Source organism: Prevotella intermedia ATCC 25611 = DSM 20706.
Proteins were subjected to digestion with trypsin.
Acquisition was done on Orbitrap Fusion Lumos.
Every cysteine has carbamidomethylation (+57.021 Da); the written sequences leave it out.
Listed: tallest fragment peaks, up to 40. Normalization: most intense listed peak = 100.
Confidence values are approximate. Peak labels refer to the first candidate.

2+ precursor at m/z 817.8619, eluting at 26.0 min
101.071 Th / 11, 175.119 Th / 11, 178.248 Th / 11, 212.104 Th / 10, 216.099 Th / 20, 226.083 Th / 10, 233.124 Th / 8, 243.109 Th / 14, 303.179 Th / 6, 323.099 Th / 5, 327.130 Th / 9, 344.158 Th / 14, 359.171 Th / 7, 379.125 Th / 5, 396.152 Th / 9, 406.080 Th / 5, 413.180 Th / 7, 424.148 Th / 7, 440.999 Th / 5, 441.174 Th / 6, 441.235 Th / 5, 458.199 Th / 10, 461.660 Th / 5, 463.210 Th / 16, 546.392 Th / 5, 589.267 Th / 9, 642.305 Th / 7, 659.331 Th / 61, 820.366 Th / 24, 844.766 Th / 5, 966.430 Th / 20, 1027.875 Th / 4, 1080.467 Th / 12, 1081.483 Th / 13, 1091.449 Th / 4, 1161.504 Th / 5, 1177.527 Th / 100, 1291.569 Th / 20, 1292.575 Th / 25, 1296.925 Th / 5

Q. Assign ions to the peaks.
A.
m/z 175.119: y(1)
m/z 303.179: y(2)
m/z 463.210: y(3)
m/z 659.331: y(5)
m/z 966.430: y(7)
m/z 1080.467: y(8)
m/z 1177.527: y(9)
m/z 589.267: y(9)^2+
m/z 1291.569: y(10)
m/z 216.099: b(2)
m/z 344.158: b(3)
m/z 458.199: b(4)
m/z 642.305: y(5)-NH3
m/z 327.130: b(3)-NH3
m/z 441.174: b(4)-NH3
m/z 212.104: int. NP
m/z 243.109: int. NQ
m/z 359.171: int. PNF
m/z 101.071: Imm-Q
m/z 1292.575: y(10) isotope

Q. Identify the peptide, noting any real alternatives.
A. TNQNPNFCPVCQR [99%]

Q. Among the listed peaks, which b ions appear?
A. b2, b3 and b4.

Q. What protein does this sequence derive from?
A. Peptidase M64 (CUB97_10805, A0A2G9IDQ5), residues 407 to 419; it is shared, with other genes numbering 11.

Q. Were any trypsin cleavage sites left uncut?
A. None present.